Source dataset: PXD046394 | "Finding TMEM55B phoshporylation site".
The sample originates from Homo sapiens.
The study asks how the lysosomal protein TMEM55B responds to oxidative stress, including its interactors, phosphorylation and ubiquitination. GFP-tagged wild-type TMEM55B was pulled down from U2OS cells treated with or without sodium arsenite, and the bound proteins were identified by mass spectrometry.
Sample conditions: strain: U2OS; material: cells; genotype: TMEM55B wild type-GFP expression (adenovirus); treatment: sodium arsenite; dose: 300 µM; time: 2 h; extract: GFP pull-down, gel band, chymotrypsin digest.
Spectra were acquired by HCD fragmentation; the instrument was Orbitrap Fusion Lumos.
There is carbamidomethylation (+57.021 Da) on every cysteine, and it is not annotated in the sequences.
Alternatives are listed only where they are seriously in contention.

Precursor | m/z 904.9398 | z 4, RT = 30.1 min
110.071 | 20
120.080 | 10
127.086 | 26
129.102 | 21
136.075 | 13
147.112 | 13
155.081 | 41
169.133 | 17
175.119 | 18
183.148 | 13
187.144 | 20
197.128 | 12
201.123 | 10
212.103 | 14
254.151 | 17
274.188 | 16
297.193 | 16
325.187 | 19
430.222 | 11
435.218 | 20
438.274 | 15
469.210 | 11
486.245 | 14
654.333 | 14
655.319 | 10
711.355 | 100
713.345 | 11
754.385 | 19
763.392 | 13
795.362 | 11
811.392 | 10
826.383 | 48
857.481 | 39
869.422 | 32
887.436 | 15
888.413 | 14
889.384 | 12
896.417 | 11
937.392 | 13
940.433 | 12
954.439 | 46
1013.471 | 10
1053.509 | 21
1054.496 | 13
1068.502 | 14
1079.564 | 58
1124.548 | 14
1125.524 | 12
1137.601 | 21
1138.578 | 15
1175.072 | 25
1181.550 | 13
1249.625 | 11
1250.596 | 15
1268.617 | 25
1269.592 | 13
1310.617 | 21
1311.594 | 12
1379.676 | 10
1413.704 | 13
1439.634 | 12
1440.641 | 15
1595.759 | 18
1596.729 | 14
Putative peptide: GPVQEDKGEQLSPGGLLCGVGVEGEAVQN[Deamidated]GPASHSR
P(correct): 0.99
PTMs: deamidation on N29
Molecular formula: C150H242N46O56S
Error: +2.1 ppm
Source protein: Raftlin (RFTN1, Q14699)
Residues: 510-545
Species: Homo sapiens
Neutral mass: 3615.730 Da
Matched peaks:
| m/z | ion |
|---|---|
| 175.119 | y1 |
| 486.245 | y4 |
| 654.333 | y6 |
| 711.355 | y7 |
| 826.383 | y8 |
| 954.439 | y9 |
| 1053.509 | y10 |
| 1124.548 | y11 |
| 1310.617 | y13 |
| 1439.634 | y14 |
| 1595.759 | y16 |
| 713.345 | y21(3+) |
| 1175.072 | y24(2+) |
| 155.081 | b2 |
| 254.151 | b3 |
| 754.385 | b7 |
| 811.392 | b8 |
| 940.433 | b9 |
| 1068.502 | b10 |
| 1268.617 | b12 |
| 469.210 | y4-NH3 |
| 1250.596 | b12-H2O |
| 127.086 | a2 |
| 169.133 | int PV-CO |
| 197.128 | int PV |
| 201.123 | int LS |
| 212.103 | int PGG |
| 325.187 | int PVQ |
| 438.274 | int PGGLL |
| 110.071 | imm(H) |
| 1440.641 | y14+i |